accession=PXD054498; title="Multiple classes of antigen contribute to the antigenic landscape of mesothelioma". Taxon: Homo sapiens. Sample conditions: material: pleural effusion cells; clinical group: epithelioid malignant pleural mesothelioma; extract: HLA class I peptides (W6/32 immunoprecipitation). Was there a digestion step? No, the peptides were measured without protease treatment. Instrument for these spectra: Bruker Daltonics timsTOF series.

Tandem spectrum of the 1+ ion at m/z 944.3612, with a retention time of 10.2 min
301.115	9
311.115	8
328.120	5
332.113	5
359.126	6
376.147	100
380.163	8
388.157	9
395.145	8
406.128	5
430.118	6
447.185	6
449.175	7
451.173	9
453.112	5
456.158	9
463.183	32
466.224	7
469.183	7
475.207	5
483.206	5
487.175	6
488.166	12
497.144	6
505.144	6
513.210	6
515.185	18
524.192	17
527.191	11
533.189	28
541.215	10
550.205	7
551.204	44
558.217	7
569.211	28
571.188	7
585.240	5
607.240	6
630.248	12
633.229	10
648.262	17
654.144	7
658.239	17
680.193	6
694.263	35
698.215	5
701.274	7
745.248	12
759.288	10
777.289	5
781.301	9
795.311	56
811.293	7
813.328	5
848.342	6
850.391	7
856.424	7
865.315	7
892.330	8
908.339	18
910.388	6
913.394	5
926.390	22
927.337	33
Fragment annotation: 376.147 [y3+ +PEM]; 463.183 [y4+ +S]; 550.205 [y5+ +S]; 607.240 [y6+ +G]; 694.263 [y7+ +S]; 781.301 [y8+ +S]; 395.145 [b4+]; 569.211 [b6+ +SS]; 795.311 [b8+ +PE]; 551.204 [b6-H2O+]; 648.262 [b7-H2O+]; 777.289 [b8-H2O+]; 541.215 [a6+]; 927.337 [prec-NH3+]
Possible sequences:
#1 YSSGSSPEM, 99%
Modified residues: none; Elemental formula: C38H57N9O17S; Bonds covered: 7 of 8; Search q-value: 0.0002; Protein match: Mucin-16 (MUC16, Q8WXI7); Protein positions: 1299-1307; Taxon: Homo sapiens; Order taken from the database: P7-E8